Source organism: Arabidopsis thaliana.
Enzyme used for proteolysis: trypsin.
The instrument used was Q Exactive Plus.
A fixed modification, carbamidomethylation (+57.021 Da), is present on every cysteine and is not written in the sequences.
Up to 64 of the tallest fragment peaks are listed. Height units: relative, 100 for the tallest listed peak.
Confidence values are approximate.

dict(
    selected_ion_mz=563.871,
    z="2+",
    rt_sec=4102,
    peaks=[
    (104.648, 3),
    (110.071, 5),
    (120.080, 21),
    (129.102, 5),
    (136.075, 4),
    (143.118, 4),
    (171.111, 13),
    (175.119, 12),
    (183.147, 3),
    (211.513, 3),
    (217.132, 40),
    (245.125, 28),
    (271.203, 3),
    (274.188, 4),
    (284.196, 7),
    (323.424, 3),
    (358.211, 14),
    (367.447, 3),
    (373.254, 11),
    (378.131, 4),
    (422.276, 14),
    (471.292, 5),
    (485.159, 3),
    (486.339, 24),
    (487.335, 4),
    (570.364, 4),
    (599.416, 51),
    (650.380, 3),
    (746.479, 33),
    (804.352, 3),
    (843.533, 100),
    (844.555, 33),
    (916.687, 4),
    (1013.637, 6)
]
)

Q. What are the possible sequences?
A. LGLPFLLVVR (confidence 99%)

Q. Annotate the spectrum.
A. {"120.080": "imm. F", "143.118": "a(2)+", "171.111": "b(2)+", "175.119": "y(1)+", "217.132": "internal-PF-CO", "245.125": "internal-PF", "274.188": "y(2)+", "284.196": "b(3)+", "358.211": "internal-LPF", "373.254": "y(3)+", "422.276": "y(7)++", "471.292": "internal-LPFL", "486.339": "y(4)+", "570.364": "internal-PFLLV", "599.416": "y(5)+", "746.479": "y(6)+", "843.533": "y(7)+", "1013.637": "y(9)+"}